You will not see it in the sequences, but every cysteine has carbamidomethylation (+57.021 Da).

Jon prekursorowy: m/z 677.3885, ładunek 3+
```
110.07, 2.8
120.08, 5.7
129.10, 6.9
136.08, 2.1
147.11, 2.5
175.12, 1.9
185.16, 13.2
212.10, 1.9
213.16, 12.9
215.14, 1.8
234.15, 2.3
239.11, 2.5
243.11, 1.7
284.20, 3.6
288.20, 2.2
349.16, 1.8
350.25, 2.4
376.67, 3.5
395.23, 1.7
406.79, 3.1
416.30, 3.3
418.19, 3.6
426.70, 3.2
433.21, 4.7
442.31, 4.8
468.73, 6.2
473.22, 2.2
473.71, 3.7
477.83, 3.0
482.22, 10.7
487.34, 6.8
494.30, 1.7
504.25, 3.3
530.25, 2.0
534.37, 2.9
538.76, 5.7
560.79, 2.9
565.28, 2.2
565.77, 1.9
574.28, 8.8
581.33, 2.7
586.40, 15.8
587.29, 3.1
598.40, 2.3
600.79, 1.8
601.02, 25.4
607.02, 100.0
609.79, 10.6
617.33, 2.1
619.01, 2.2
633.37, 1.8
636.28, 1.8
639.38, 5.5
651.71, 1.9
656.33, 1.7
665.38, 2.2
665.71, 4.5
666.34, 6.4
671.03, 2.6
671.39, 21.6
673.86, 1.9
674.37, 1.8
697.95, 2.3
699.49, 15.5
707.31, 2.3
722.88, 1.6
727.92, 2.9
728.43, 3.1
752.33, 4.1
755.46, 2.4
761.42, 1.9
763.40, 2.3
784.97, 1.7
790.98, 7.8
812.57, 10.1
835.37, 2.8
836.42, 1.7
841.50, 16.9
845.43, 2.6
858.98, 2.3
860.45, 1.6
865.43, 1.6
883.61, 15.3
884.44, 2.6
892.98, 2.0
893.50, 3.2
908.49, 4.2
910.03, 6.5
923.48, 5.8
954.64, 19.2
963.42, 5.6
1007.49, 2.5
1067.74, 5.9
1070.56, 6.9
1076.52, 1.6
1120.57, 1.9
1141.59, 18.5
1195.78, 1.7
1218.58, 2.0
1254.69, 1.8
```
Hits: {"NPHTADAQQLAALIVAKLR": 0.99}
Modified residues: none; Elemental formula: C89H152N28O26; Error: +0.2 ppm; Matched intensity: 69%; Cleavages seen: 18 of 18; Neutral mass: 2029.144 Da; Residues the ladder does not order: none
Ions assigned: 110.07 = imm. H | 175.12 = y1 | 185.16 = internal-IV-CO | 212.10 = b2 | 213.16 = internal-IV | 239.11 = internal-HT | 284.20 = internal-IVA | 288.20 = y2 | 349.16 = b3 | 350.25 = y6 2+ | 406.79 = y7 2+ | 416.30 = y3 | 418.19 = b8 2+ | 442.31 = y8 2+ | 473.22 = b9-H2O 2+ | 473.71 = b9-NH3 2+ | 477.83 = y9 2+ | 482.22 = b9 2+ | 487.34 = y4 | 530.25 = b10-NH3 2+ | 534.37 = y10 2+ | 538.76 = b10 2+ | 565.28 = b11-H2O 2+ | 565.77 = b11-NH3 2+ | 574.28 = b11 2+ | 586.40 = y5 | 598.40 = y11 2+ | 600.79 = b12-H2O 2+ | 607.02 = y17 3+ | 609.79 = b12 2+ | 636.28 = b6 | 639.38 = y18 3+ | 666.34 = b13 2+ | 671.39 = p-H2O 3+ | 697.95 = y13 2+ | 699.49 = y6 | 707.31 = b7 | 722.88 = b14 2+ | 755.46 = y14 2+ | 763.40 = b15-H2O 2+ | 790.98 = y15 2+ | 812.57 = y7 | 835.37 = b8 | 841.50 = y16 2+ | 883.61 = y8 | 910.03 = y17 2+ | 954.64 = y9 | 963.42 = b9 | 1067.74 = y10 | 1076.52 = b10 | 1195.78 = y11 | 1218.58 = b12

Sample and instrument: Sample conditions: run type: standard. The data were collected using HCD fragmentation. The peptides are synthetic standards.